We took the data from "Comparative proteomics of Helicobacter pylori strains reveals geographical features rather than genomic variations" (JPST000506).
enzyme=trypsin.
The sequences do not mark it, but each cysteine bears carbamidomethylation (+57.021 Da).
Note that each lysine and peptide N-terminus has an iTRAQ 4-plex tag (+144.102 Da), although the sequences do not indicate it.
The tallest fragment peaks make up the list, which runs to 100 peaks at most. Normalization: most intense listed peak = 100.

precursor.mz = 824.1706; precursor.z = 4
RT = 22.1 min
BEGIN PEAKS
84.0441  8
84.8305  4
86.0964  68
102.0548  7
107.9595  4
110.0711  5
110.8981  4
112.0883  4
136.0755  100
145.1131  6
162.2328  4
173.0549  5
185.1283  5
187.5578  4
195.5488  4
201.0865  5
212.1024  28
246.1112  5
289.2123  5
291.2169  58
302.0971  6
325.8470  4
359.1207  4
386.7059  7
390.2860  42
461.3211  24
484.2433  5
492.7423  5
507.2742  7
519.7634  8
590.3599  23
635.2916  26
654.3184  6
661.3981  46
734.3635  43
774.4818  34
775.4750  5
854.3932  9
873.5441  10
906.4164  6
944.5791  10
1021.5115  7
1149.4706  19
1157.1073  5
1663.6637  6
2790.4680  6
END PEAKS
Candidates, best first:
1. GM(+15.99)NTAVGDEGGYAPNLGSNAEALAVIAEAVK: high, 90%
Formula: C135[13C]6H229N37[15N]2O49S
Calculated mass: 3292.6489 Da
Bond coverage: 11 of 30
Neutral mass: 3292.653 Da
Labelled peaks: 136.0755: immonium Y; 86.0964: immonium L/I; 291.2169: y1; 661.3981: y5; 734.3635: b6; 390.2860: y2; 774.4818: y6; 212.1024: internal-PN; 635.2916: b5; 461.3211: y3; 590.3599: y4; 944.5791: y8; 873.5441: y7; 84.0441: immonium E-H2O; 102.0548: immonium E; 302.0971: internal-GDE; 906.4164: b8; 173.0549: internal-GD; 185.1283: internal-AL; 201.0865: internal-AE; 359.1207: internal-GDEG